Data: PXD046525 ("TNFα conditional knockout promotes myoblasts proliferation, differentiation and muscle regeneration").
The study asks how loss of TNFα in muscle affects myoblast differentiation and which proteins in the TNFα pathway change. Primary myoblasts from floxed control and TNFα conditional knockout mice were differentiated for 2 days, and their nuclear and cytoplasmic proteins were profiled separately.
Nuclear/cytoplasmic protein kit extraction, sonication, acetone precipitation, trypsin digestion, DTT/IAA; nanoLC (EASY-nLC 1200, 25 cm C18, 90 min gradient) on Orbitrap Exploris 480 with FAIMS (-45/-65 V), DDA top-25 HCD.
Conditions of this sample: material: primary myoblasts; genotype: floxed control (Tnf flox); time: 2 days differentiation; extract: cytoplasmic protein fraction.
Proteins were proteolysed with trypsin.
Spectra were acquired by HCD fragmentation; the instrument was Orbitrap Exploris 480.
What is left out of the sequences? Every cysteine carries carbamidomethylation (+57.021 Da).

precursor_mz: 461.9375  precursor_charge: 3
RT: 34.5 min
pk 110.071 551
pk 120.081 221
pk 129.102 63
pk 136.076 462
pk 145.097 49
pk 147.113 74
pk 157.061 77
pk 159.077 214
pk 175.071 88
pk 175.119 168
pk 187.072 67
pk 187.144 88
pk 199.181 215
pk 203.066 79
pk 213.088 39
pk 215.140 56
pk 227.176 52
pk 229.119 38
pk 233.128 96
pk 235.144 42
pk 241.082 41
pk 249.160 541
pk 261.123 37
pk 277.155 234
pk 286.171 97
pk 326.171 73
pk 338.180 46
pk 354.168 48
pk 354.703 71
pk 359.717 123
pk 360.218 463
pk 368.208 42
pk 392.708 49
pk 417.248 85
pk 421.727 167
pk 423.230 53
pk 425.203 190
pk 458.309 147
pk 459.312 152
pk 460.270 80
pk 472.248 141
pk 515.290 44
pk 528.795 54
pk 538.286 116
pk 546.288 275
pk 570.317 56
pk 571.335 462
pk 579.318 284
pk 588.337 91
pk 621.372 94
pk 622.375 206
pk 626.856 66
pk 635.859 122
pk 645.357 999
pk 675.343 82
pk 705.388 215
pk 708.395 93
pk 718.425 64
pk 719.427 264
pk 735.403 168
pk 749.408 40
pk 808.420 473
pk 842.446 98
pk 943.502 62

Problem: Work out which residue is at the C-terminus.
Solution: R (arginine).

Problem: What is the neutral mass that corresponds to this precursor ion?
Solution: It comes to 1382.791 Da, via (m/z − 1.00728) × 3.

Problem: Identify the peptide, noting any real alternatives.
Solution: ILTLTHGSVVSTR
Posterior probability: 99%

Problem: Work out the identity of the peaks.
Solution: 175.12: y1; 705.39: y7; 842.45: y8; 421.73: y8^2; 943.50: y9; 472.25: y9^2; 528.80: y10^2; 579.32: y11^2; 635.86: y12^2; 227.18: b2; 570.32: y11-H2O^2; 626.86: y12-H2O^2; 718.43: b7-H2O; 359.72: b7-H2O^2; 199.18: a2; 110.07: immonium H